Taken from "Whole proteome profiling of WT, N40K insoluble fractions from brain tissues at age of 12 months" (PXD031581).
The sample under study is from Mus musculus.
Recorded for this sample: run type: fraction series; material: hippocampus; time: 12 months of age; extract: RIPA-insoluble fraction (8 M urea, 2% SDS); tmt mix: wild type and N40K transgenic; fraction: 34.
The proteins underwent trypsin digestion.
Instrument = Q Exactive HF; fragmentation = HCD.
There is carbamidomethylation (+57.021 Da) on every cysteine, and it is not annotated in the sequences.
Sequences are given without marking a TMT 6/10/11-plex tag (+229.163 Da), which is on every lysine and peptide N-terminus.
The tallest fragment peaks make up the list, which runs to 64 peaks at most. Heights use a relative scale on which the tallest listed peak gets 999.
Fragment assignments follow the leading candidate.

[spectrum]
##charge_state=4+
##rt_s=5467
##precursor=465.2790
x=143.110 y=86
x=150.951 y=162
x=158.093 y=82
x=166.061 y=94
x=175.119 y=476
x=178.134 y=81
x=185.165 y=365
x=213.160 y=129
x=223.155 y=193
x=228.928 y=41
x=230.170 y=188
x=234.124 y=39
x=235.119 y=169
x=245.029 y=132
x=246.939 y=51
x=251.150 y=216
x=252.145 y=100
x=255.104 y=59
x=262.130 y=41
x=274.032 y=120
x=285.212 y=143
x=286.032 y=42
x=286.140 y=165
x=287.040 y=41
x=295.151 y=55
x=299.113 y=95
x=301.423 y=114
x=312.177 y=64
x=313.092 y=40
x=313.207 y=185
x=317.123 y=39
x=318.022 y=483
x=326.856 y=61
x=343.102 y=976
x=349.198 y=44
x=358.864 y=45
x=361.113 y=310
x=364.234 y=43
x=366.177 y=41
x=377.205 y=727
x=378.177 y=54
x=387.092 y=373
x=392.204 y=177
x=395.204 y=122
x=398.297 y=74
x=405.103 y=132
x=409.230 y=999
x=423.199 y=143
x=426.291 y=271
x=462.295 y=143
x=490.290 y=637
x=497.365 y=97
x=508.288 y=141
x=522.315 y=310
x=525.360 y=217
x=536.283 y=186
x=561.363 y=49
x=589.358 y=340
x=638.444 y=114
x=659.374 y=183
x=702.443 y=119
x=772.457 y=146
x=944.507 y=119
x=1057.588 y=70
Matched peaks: 158.093 is y1-NH3+, 175.119 is y1+, 230.170 is tag ion, 286.140 is LGD internal, 295.151 is y2-NH3+, 312.177 is y2+, 364.234 is LHI internal, 366.177 is DLH internal, 377.205 is b1+, 392.204 is y3-NH3+, 409.230 is y3+, 423.199 is GDLH internal, 426.291 is b2-CH4SO+, 462.295 is a2+, 490.290 is b2+, 522.315 is y4+, 525.360 is b3-CH4SO+, 561.363 is a3+, 589.358 is b3+, 638.444 is b4-CH4SO+, 659.374 is y5+, 702.443 is b4+, 772.457 is y6+, 944.507 is y8+, 1057.588 is y9+
Best match: M[Oxidation]LVLVLGDLHIPHR
P(correct): 99%
Mods: oxidation on M1; Elemental formula: C82[13C]4H145N22[15N]O20S; Calculated monoisotopic mass: 1857.0861 Da; Precursor mass error: +0.4 ppm; Explained intensity: 50%; Bonds covered: 12 of 13; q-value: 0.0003; Protein match: Vacuolar protein sorting-associated protein 29 (Vps29, Q9QZ88); Location: 1-14; Organism: Mus musculus